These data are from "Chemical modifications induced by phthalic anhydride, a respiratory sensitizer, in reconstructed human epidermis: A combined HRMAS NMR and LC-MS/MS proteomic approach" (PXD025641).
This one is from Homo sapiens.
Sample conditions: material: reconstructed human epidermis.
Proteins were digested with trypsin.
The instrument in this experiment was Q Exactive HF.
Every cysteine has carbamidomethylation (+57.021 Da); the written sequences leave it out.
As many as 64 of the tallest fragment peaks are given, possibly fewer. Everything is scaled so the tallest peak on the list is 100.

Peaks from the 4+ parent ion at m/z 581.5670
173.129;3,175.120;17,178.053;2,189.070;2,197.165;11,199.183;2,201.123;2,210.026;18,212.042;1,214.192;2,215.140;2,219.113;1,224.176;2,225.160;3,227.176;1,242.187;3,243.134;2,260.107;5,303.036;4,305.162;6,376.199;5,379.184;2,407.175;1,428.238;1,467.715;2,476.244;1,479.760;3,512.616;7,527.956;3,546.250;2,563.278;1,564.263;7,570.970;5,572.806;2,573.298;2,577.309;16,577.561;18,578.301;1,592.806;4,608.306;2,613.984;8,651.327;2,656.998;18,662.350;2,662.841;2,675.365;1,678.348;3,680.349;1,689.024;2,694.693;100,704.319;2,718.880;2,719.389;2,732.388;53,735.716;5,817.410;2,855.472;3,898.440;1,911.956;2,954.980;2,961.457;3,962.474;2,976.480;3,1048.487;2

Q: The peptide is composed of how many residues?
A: Residue count: 18.

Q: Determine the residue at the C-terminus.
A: Arginine (R).

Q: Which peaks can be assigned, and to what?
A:
mz,ion
175.120,y1 +R
479.760,y7 2+
592.806,y9 2+ +PE
527.956,y12 3+ +QLR
570.970,y13 3+ +E
613.984,y14 3+ +E
656.998,y15 3+ +E
694.693,y16 3+ +L
732.388,y17 3+ +I
242.187,b2 +KI
662.350,y10-NH3 2+
718.880,y11-NH3 2+
911.956,y14-NH3 2+
976.480,y15-NH3 2+
224.176,b2-H2O
225.160,b2-NH3
214.192,a2
577.309,precursor-NH3 4+
199.183,int(IL-CO)
215.140,int(LE-CO)
227.176,int(IL)
243.134,int(LE)
577.561,precursor-NH3 4+ isotope

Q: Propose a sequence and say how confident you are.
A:
* KILEEEQLRPEREEQQLR: 0.98

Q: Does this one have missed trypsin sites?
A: The sequence shows 2: after K1 and R12.

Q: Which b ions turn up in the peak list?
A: b2.

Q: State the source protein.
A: Trichohyalin (TCHH, Q07283), residues 1748 to 1765.

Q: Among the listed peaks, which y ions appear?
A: y1, y7, y9, y12, y13, y14, y15, y16 and y17.